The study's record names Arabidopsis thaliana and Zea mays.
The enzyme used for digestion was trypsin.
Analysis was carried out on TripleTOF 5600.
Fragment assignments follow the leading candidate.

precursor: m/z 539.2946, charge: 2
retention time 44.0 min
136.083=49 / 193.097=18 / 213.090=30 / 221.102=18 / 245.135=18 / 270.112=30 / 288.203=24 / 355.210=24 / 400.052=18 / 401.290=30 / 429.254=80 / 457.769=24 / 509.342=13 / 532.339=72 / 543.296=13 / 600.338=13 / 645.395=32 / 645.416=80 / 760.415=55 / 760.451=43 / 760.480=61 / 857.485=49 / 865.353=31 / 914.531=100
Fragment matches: 288.203 [y_2 +LR]; 401.290 [y_3 +L]; 532.339 [y_4 +M]; 645.416 [y_5 +L]; 760.451 [y_6 +D]; 857.485 [y_7 +P]; 429.254 [y_7^2]; 914.531 [y_8 +G]; 457.769 [y_8^2]; 221.102 [b_2 +YG]; 136.083 [a_1]; 193.097 [a_2]; 213.090 [internal-PD]; 245.135 [internal-LM]; 270.112 [internal-GPD]
Assignment: YGPDLMLLR (99%)
Modifications: none
Chemical formula: C49H80N12O13S
Monoisotopic mass: 1076.5689 Da
Share of listed intensity explained: 72%
Cleavages seen: 7 of 8
Stretches of unproven order: L8-R9